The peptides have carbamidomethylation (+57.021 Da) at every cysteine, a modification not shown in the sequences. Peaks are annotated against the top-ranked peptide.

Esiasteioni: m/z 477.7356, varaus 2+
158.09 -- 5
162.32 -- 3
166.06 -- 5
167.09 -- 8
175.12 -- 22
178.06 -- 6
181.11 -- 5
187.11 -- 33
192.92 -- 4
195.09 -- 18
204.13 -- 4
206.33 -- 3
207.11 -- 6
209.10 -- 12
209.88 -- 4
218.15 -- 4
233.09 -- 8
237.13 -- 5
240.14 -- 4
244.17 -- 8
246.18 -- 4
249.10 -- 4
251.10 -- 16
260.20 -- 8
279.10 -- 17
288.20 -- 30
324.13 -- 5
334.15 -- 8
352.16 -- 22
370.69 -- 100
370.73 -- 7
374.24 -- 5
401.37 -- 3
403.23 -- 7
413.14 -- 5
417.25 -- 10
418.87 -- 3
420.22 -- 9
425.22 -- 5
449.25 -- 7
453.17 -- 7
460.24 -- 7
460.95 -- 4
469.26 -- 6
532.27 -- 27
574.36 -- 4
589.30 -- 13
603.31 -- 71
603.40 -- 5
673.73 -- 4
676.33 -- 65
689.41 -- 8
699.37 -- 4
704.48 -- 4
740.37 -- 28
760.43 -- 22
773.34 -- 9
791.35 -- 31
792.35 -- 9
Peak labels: 158.09 = y1-NH3+; 175.12 = y1+; 181.11 = internal-HA-CO; 187.11 = a2+; 209.10 = internal-HA; 237.13 = internal-VH; 288.20 = y2+; 324.13 = internal-HAD; 334.15 = b3-H2O+; 352.16 = b3+; 370.69 = y6++; 417.25 = y3+; 420.22 = y7++; 453.17 = internal-HADE; 532.27 = y4+; 603.31 = y5+; 740.37 = y6+
Ranked matches:
- DVHADEIR	firm, 99%
PTMs: none | Calculated monoisotopic mass: 953.4567 Da | Precursor mass error: -0.0 ppm | Bonds covered: 7 of 7 | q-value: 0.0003 | Protein: 2-oxoglutarate:ferredoxin oxidoreductase (aq_1166, O67228) | Residues whose order the peaks leave open: none

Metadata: Sample species: Aquifex aeolicus. Recorded for this sample: strain: VF5; material: cells; medium: SME mineral medium with thiosulfate under H2/CO2; time: late exponential phase; extract: total protein extract (5% SDS), S-Trap digestion. Protease for the digest: trypsin. Recorded with HCD fragmentation (instrument: Q Exactive).